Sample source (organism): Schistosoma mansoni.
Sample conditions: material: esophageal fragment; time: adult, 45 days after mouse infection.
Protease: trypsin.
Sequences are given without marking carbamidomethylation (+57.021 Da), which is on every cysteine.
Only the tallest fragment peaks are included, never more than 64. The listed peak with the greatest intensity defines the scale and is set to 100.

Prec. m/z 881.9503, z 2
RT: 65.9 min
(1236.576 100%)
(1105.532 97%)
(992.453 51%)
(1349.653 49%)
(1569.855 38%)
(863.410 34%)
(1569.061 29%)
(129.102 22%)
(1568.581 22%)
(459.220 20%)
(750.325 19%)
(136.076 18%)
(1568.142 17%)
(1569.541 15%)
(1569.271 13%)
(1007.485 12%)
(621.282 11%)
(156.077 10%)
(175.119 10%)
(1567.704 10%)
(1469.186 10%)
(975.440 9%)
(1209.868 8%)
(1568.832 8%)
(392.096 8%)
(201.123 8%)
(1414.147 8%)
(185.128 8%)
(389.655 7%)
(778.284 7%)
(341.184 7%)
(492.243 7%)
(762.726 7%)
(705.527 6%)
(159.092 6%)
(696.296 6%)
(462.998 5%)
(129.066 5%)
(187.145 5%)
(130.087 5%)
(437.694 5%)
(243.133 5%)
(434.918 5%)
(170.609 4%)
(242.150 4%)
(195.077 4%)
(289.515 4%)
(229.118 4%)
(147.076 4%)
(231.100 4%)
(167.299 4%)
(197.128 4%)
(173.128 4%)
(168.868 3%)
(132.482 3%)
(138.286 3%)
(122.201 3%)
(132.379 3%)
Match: LATQLMLELEETSER (prob. 99%)
Elemental formula: C74H127N19O28S
Calculated mass: 1761.8819 Da
Precursor mass error: +2.4 ppm
Matched intensity: 49%
Bond coverage: 10 of 14
Order taken from the database: L1-A2, T3-Q4, T12-E14
Peaks accounted for: 175.119 [y_1] | 492.243 [y_4] | 621.282 [y_5] | 750.325 [y_6] | 863.410 [y_7] | 992.453 [y_8] | 1105.532 [y_9] | 1236.576 [y_10] | 1349.653 [y_11] | 185.128 [b_2] | 242.150 [int(QL)] | 243.133 [int(LE)]